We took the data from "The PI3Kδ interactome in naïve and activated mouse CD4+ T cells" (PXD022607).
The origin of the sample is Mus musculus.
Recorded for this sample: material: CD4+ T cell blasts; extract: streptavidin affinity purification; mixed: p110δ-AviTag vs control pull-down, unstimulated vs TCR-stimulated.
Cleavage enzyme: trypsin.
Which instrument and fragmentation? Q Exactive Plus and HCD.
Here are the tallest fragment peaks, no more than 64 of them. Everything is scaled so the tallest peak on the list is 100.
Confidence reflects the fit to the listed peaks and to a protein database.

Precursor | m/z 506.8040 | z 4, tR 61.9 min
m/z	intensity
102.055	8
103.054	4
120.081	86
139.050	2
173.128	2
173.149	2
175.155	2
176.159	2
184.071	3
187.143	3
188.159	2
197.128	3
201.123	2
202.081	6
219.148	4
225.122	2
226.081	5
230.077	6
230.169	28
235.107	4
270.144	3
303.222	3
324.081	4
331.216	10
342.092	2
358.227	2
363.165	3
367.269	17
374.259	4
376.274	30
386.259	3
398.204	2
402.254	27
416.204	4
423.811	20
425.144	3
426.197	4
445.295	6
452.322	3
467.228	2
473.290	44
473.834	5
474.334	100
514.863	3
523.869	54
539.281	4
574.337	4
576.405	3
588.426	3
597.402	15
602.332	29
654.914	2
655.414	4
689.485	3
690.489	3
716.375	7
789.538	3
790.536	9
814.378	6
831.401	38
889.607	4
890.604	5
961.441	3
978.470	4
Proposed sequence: [TMT6plex]-TAAENDFVTLK[TMT6plex]K[TMT6plex]
Estimated confidence: 99%
Modified residues: a TMT 6/10/11-plex tag on the N-terminus, a TMT 6/10/11-plex tag on K11 and a TMT 6/10/11-plex tag on K12 | Mass error: -2.6 ppm | Bonds covered: 11 of 11 | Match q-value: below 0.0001 | Source protein: Keratin, type II cytoskeletal 2 epidermal (KRT2, P35908) | Species: Homo sapiens | Observed mass: 2023.187 Da | Order not fixed by the main ion series: none
Marked peaks:
- y1, 376.27
- y2^2, 367.27
- y3^2, 423.81
- y4^2, 474.33
- y5^2, 523.87
- y6^2, 597.40
- y7^2, 654.91
- b1, 331.22
- b2, 402.25
- b3, 473.29
- b4, 602.33
- b5, 716.38
- b6, 831.40
- b7, 978.47
- y5-18^2, 514.86
- b6-17, 814.38
- b7-17, 961.44
- a1, 303.22
- a2, 374.26
- a3, 445.30
- a4, 574.34
- int. VT-28, 173.13
- int. VT, 201.12
- int. ND-28, 202.08
- int. ND, 230.08
- imm. E, 102.06
- imm. F, 120.08
- intact tag, 230.17